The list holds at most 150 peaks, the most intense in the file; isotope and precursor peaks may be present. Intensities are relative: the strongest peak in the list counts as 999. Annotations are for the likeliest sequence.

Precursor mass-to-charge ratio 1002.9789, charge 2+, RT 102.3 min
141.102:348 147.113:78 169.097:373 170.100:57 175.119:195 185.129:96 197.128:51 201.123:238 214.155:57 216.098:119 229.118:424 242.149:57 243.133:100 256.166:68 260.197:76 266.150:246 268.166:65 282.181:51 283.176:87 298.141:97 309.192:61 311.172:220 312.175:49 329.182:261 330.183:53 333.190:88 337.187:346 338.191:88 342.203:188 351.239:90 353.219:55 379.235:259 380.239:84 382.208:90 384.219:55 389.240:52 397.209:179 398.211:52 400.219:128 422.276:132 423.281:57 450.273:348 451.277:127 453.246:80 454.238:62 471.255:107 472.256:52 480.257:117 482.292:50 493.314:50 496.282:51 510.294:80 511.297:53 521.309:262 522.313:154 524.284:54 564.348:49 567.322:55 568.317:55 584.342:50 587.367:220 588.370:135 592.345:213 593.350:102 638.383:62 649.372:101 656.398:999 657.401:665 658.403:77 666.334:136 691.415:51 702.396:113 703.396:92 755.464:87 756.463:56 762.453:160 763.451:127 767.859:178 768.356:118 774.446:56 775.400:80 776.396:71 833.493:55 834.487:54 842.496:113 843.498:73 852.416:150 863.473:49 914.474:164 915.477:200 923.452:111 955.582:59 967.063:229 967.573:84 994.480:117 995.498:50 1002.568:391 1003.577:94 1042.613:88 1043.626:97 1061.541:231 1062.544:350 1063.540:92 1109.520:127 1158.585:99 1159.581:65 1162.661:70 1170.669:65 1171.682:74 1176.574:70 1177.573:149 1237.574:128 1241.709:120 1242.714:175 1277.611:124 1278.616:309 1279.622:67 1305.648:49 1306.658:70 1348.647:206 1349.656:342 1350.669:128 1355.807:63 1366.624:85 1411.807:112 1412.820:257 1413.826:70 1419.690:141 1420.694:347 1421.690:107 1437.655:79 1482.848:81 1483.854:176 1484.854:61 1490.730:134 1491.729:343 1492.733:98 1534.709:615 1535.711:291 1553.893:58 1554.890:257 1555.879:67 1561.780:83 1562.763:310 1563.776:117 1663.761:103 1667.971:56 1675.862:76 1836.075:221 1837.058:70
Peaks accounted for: 175.119 [y1], 333.190 [y3], 480.257 [y4], 666.334 [y5], 852.416 [y6], 923.452 [y7], 994.480 [y8], 1109.520 [y9], 1237.574 [y10], 1366.624 [y11], 1437.655 [y12], 1534.709 [y13], 767.859 [y13^2], 1663.761 [y14], 229.118 [b2], 342.203 [b3], 201.123 [a2], 768.356 [y13^2 M+1], 1535.711 [y13 M+1]
Assignment: DLIEPAEQDAAWWFSAR, probability 0.50; alternatively DLLEPAEQDAAWWFSAR, probability 0.50
The sequence fits with Ile and with Leu.
Precursor neutral mass: 2003.943 Da
Probable co-eluting peptide: APPAIAAGLAQSLSVPGLEIK (2+), giving 147.113 [y1], 169.097 [b2], 260.197 [y2], 266.150 [b3], 337.187 [b4], 389.240 [y3], 450.273 [b5], 521.309 [b6], 592.345 [b7], 649.372 [b8], 656.398 [y6], 755.464 [y7], 762.453 [b9], 833.493 [b10], 842.496 [y8], 955.582 [y9], 1042.613 [y10], 1170.669 [y11], 1241.709 [y12], 1482.848 [y15], 1553.893 [y16]

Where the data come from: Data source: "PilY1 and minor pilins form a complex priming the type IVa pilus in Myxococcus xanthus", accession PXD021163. Source species: Myxococcus xanthus DK 1622. Sample conditions: strain: DK1622 derivative. Peptides were generated by digestion with trypsin. The instrument used was Q Exactive.